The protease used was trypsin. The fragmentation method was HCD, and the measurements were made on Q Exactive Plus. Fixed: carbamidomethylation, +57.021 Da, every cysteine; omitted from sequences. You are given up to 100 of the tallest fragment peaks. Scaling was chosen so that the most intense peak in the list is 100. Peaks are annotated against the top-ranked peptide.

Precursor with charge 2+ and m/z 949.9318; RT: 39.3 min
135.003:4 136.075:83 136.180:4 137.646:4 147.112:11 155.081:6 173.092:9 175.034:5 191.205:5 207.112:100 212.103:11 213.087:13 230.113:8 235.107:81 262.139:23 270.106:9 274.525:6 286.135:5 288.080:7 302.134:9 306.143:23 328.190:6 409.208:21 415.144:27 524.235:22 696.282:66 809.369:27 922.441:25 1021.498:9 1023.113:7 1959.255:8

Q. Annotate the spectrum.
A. y(1) 147.11, y(2) 262.14, y(3) 409.21, y(4) 524.24, y(6) 696.28, y(7) 809.37, y(8) 922.44, b(2) 235.11, b(3) 306.14, a(2) 207.11, internal-GP 155.08, internal-AT 173.09, internal-ATG-H2O 212.10, internal-PD 213.09, internal-ATG 230.11, internal-GPD 270.11, internal-GDD 288.08, internal-SDV 302.13, internal-PDSD 415.14, Y immonium 136.08

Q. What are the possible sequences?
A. {"AYATGPDSDVLIGDDFN[Deamidated]K": 0.99}

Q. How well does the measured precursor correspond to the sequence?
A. The mass error is -4.8 ppm, as the calculated m/z is 949.9364.

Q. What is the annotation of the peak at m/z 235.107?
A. Ion b(2) is the peak at m/z 235.107: the first 2 residues (AY), charge 1+.

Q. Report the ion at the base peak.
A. Identity of m/z 207.112: a(2) - the first 2 residues (AY), charge 1+, minus CO.

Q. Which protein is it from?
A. Methanol dehydrogenase (LMG27198_46080, A0A9W6LUK1, Methylocystis echinoides), residues 225 to 242 (other genes whose proteins hold it: 2).